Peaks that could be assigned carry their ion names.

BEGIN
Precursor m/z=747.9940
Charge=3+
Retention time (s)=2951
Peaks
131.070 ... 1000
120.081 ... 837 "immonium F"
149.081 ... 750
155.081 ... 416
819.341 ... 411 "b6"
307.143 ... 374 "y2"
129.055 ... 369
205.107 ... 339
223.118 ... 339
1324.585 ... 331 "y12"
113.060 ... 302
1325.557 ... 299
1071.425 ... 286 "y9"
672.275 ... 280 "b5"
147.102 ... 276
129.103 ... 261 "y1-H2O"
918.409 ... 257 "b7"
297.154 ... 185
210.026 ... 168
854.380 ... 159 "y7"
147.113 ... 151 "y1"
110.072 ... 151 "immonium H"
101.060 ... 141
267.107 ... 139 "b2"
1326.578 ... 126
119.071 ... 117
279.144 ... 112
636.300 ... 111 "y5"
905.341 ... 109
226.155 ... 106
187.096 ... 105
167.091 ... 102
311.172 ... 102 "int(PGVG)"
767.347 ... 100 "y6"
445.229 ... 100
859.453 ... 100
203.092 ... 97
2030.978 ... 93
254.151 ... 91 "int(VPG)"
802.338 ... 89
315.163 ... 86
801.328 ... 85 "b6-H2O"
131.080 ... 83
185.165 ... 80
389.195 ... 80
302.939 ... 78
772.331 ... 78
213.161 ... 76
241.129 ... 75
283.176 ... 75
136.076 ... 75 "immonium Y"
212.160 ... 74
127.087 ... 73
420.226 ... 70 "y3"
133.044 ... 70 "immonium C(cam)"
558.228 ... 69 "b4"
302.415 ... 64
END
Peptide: EHYQNFVPGVGC(cam)SMTDIC(cam)K
Posterior probability: 99%
PTMs: carbamidomethylation on C12 and carbamidomethylation on C18; Molecular formula: C95H144N26O31S3; Theoretical neutral mass: 2240.9653 Da; Share of listed intensity explained: 39%; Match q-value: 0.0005; Organism: Homo sapiens; Measured neutral mass: 2240.960 Da; Stretches of unproven order: E1-H2, Y3-Q4, P8-V10, G11-C12, T15-D16

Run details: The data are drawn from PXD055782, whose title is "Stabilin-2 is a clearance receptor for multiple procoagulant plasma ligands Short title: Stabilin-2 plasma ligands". The biological material was derived from Homo sapiens. Digestion: trypsin. Acquisition: HCD on Q Exactive.